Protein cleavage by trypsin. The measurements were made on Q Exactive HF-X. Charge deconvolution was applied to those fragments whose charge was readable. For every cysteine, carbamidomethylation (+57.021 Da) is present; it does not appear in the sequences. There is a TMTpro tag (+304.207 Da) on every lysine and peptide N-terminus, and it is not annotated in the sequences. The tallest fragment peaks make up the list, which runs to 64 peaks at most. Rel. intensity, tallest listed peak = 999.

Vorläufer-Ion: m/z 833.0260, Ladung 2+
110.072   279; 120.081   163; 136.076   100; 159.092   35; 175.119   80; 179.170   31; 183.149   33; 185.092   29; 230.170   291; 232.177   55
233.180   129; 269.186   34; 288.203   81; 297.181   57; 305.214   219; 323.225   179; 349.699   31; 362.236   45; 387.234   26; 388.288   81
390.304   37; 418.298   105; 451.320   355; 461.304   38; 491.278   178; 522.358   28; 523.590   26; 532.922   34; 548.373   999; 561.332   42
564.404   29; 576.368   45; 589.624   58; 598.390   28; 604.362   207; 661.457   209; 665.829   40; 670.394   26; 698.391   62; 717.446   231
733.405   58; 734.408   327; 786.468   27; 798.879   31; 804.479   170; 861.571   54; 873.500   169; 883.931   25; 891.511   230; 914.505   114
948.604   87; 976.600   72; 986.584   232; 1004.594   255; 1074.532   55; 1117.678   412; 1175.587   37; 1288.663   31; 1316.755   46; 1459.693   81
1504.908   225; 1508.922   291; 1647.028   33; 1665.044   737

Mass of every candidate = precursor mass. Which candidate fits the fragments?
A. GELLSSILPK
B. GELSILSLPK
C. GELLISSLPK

The answer is GELLSSILPK, option A.

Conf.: secure
Labelled peaks: y1+ = 451.320, y2+ = 548.373, y3+ = 661.457, y5+ = 861.571, y6+ = 948.604, b1+ = 362.236, b2+ = 491.278, b3+ = 604.362, b4+ = 717.446, b5+ = 804.479, b6+ = 891.511, b7+ = 1004.594, b8+ = 1117.678, b5-H2O+ = 786.468, b6-H2O+ = 873.500, b7-H2O+ = 986.584, a3+ = 576.368, a7+ = 976.600, precursor+ = 1665.044, tag ion = 305.214